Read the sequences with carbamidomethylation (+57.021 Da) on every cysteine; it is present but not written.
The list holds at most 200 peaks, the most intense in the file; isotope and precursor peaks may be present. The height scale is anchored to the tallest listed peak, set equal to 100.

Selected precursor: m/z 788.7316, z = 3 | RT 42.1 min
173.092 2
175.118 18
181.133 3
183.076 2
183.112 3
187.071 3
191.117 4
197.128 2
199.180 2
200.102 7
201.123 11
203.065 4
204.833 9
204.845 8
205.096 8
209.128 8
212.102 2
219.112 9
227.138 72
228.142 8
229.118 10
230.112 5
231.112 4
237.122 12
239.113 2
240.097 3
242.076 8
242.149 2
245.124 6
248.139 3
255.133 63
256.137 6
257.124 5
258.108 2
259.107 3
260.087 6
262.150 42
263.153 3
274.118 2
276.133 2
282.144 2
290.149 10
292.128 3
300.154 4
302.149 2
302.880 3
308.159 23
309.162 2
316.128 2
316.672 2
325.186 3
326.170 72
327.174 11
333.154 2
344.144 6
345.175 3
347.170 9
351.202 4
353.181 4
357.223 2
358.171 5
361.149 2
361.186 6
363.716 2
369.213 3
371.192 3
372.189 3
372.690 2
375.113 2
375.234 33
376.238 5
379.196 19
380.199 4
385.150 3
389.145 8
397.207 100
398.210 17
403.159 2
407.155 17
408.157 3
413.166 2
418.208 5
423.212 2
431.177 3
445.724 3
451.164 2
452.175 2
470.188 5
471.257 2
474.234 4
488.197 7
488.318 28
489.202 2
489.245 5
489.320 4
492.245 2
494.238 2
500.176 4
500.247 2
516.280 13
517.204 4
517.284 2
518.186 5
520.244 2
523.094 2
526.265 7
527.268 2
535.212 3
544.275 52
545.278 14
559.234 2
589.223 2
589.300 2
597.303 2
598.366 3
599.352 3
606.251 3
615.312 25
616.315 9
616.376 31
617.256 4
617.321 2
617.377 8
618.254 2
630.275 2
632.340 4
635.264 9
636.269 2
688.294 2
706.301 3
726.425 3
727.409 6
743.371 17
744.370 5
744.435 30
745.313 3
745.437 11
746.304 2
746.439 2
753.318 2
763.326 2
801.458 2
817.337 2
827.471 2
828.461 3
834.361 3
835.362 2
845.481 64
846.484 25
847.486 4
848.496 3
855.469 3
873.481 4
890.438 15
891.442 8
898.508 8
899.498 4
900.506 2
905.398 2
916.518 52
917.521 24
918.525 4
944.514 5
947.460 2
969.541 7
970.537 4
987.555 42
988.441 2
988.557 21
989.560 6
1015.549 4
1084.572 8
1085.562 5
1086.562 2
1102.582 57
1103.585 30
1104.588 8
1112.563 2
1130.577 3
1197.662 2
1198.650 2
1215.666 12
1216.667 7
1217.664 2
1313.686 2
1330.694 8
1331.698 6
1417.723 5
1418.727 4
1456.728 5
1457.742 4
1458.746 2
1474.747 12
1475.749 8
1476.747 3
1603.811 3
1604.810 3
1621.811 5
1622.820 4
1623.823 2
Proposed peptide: (+26.02)-EVAAFAQFGSDLDAATQQLLSR
Chance of being right: 90%
Mods: an acetaldehyde adduct on the N-terminus
Theoretical neutral mass: 2363.1757 Da
Precursor mass error: -1.2 ppm
Matched intensity: 87%
Species: Mus musculus
Neutral mass: 2363.173 Da
Order not shown by the fragments: E1-V2
Assignments:
- 173.092: internal AT
- 175.118: y(1)
- 183.112: internal LS-H2O
- 187.071: internal DA
- 191.117: internal AF-CO
- 200.102: internal AQ
- 201.123: internal LS
- 203.065: internal SD
- 205.096: internal FG
- 212.102: internal TQ-H2O
- 219.112: internal AF
- 227.138: a(2)
- 228.142: a(2)+i
- 229.118: internal DL
- 230.112: internal TQ
- 237.122: b(2)-H2O
- 242.076: internal GSD-H2O
- 242.149: internal QL
- 245.124: y(2)-NH3
- 248.139: internal QF-CO
- 255.133: b(2)
- 256.137: b(2)+i
- 257.124: internal QQ
- 258.108: internal DAA
- 260.087: internal GSD
- 262.150: y(2)
- 263.153: y(2)+i
- 274.118: internal FGS-H2O
- 276.133: internal QF
- 290.149: internal AAF
- 292.128: internal FGS
- 300.154: internal LDA
- 308.159: b(3)-H2O
- 309.162: b(3)-H2O+i
- 326.170: b(3)
- 327.174: b(3)+i
- 333.154: internal QFG
- 344.144: internal DLD
- 347.170: internal FAQ
- 357.223: y(3)-H2O
- 358.171: internal TQQ
- 361.186: internal AAFA
- 363.716: y(6)-H2O(2+)
- 369.213: a(4)
- 371.192: internal LDAA
- 372.189: internal AATQ
- 375.234: y(3)
- 376.238: y(3)+i
- 379.196: b(4)-H2O
- 380.199: b(4)-H2O+i
- 397.207: b(4)
- 398.210: b(4)+i
- 407.155: internal FGSD
- 408.157: internal FGSD+i
- 418.208: internal AFAQ
- 431.177: internal SDLD
- 471.257: internal TQQL
- 488.318: y(4)
- 489.320: y(4)+i
- 494.238: internal FAQF
- 516.280: a(5)
- 517.284: a(5)+i
- 526.265: b(5)-H2O
- 527.268: b(5)-H2O+i
- 544.275: b(5)
- 545.278: b(5)+i
- 597.303: b(6)-H2O
- 598.366: y(5)-H2O
- 599.352: y(5)-NH3
- 615.312: b(6)
- 616.315: b(6)+i
- 616.376: y(5)
- 617.321: b(6)+2i
- 617.377: y(5)+i
- 726.425: y(6)-H2O
- 727.409: y(6)-NH3
- 743.371: b(7)
- 744.370: b(7)+i
- 744.435: y(6)
- 745.437: y(6)+i
- 746.439: y(6)+2i
- 827.471: y(7)-H2O
- 828.461: y(7)-NH3
- 845.481: y(7)
- 846.484: y(7)+i
- 847.486: y(7)+2i
- 848.496: y(7)+3i
- 890.438: b(8)
- 891.442: b(8)+i
- 898.508: y(8)-H2O
- 899.498: y(8)-NH3
- 900.506: y(8)-NH3+i
- 916.518: y(8)
- 917.521: y(8)+i
- 918.525: y(8)+2i
- 947.460: b(9)
- 969.541: y(9)-H2O
- 970.537: y(9)-H2O+i
- 987.555: y(9)
- 988.557: y(9)+i
- 989.560: y(9)+2i
- 1084.572: y(10)-H2O
- 1085.562: y(10)-NH3
- 1086.562: y(10)-NH3+i
- 1102.582: y(10)
- 1103.585: y(10)+i
- 1104.588: y(10)+2i
- 1197.662: y(11)-H2O
- 1198.650: y(11)-NH3
- 1215.666: y(11)
- 1216.667: y(11)+i
- 1217.664: y(11)+2i
- 1330.694: y(12)
- 1331.698: y(12)+i
- 1417.723: y(13)
- 1418.727: y(13)+i
- 1456.728: y(14)-H2O
- 1457.742: y(14)-H2O+i
- 1458.746: y(14)-H2O+2i
- 1474.747: y(14)
- 1475.749: y(14)+i
- 1476.747: y(14)+2i
- 1603.811: y(15)-H2O
- 1604.810: y(15)-H2O+i
- 1621.811: y(15)
- 1622.820: y(15)+i
- 1623.823: y(15)+2i

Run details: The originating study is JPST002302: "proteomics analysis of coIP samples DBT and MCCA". The sample material stems from Mus musculus. Heart lysates in RIPA buffer immunoprecipitated with anti-DBT, anti-MCCA or IgG on protein G beads; tryptic peptides analysed label-free by nanoLC C18 on Q Exactive HF, positive ESI, data-dependent acquisition. The sample: genotype: wild type; treatment: IgG control pull-down. The peptides come from proteins digested with trypsin. Frag. method: HCD.